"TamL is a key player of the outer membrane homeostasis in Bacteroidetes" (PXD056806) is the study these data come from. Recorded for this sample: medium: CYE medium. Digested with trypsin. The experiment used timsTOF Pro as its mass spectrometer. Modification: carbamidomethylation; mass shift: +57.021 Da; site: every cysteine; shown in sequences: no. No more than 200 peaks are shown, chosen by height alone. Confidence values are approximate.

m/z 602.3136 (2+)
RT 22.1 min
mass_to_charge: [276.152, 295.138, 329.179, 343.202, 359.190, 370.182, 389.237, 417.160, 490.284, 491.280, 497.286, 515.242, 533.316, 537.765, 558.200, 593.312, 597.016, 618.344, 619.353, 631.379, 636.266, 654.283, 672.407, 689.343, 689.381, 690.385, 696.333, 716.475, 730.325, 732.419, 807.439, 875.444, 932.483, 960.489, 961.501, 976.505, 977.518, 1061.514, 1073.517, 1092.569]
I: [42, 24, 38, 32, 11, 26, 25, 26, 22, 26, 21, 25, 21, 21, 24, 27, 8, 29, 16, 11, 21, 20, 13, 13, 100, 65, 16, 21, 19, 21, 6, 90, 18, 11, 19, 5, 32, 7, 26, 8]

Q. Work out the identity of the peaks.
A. 389.237 -> y3 | 490.284 -> y4 | 618.344 -> y5 | 689.381 -> y6 | 875.444 -> y8 | 976.505 -> y9 | 329.179 -> b3 | 515.242 -> b5 | 1073.517 -> y10-17 | 696.333 -> b7-18 | 593.312 -> p-18^2 | 619.353 -> y5 iso1 | 690.385 -> y6 iso1

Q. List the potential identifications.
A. LNTGEAQTELK, probability 99%

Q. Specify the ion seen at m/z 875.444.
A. The signal at m/z 875.444 is annotated y8: the last 8 residues (GEAQTELK), charge 1+.